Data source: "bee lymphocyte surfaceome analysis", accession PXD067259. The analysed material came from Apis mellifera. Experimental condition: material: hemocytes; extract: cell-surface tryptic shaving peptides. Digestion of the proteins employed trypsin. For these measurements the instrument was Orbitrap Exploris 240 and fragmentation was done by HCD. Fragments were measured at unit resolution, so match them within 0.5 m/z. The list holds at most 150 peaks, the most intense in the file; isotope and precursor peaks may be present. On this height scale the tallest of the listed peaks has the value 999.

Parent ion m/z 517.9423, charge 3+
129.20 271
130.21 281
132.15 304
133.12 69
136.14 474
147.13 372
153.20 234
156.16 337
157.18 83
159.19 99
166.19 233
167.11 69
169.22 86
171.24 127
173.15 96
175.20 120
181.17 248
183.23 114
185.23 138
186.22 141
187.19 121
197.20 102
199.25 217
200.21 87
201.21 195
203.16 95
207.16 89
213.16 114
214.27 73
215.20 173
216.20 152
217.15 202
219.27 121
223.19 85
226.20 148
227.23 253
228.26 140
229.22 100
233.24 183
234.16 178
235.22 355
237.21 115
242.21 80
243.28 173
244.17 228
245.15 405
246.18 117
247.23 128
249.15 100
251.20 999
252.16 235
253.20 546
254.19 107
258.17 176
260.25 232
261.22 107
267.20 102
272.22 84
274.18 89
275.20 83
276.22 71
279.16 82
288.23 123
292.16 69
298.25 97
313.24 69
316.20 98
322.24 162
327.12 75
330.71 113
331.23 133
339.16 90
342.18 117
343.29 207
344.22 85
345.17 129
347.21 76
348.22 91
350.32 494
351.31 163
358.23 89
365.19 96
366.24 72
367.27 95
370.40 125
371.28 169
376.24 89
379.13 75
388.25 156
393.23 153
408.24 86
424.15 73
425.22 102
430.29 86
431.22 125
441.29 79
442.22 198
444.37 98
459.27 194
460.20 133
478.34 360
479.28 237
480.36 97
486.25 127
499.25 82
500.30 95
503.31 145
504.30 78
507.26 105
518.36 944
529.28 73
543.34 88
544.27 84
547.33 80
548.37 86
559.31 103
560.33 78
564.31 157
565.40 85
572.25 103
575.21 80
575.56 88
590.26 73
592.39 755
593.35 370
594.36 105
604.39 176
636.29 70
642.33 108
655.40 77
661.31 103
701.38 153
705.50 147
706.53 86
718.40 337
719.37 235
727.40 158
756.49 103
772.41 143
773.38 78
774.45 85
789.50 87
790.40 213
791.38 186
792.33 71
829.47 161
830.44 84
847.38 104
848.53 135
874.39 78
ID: LHVQNIENTDQIK [99%]
Mods: none
Elemental formula: C66H110N20O23
Precursor mass error: -0.1 ppm
Intensity explained: 22%
Bonds covered: 11 of 12
Measured neutral mass: 1550.805 Da
Labelled peaks: b2 at 251.20, b5 at 592.39, b3 at 350.32, y1 at 147.13, b5 13C at 593.35, b4 at 478.34, y6 at 718.40, y2 at 260.25, y5 at 604.39, b3 13C at 351.31, a3 at 322.24, y3 at 388.25, b6 at 705.50, y4 at 503.31, y7 at 847.38, b6 13C at 706.53, a2 at 223.19, y2-H2O at 242.21